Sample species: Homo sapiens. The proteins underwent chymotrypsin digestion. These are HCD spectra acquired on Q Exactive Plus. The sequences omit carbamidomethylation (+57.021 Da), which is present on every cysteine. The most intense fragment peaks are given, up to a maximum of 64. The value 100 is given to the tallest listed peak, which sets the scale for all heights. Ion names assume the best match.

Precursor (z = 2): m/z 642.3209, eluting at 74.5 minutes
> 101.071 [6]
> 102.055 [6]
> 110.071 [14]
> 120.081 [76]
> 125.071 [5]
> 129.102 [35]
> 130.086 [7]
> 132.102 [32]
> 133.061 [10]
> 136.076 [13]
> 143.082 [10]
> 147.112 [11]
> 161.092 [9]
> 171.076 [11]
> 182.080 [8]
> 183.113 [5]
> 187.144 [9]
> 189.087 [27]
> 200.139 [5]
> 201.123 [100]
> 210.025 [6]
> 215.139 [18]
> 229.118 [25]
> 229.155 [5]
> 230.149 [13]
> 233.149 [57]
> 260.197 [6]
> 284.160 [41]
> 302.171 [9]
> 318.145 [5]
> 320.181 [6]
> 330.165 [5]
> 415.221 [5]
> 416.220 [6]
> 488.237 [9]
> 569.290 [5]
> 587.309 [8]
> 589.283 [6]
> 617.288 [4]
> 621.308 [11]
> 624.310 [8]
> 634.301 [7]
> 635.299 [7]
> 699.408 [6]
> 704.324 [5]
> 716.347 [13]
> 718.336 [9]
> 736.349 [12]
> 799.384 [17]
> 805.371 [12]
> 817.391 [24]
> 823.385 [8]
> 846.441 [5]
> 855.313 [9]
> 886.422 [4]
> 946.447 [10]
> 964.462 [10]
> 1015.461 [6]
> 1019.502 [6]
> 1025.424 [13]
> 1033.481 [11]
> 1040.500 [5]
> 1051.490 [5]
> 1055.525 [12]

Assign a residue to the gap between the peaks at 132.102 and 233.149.
The separation is 101.047, consistent with threonine (T) at residue mass 101.048.

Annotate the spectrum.
102.06  imm(E)
120.08  imm(F)
132.10  y1
161.09  internal ST-28
171.08  internal ST-18
189.09  internal ST
201.12  a2
215.14  y2-18
229.12  b2
230.15  internal TK
233.15  y2
302.17  a3
320.18  y3
330.17  b3
488.24  internal TKEE
569.29  b5-18
716.35  b6
799.38  b7-18
817.39  b7
946.45  b8-18
964.46  b8
1033.48  b9-18
1051.49  b9
1055.53  y9

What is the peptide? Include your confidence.
DITKEETFSTL [0.99]

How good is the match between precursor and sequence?
Theoretical m/z = 642.3219, thus error = -1.6 ppm.

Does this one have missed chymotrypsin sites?
Missed after F8; count 1.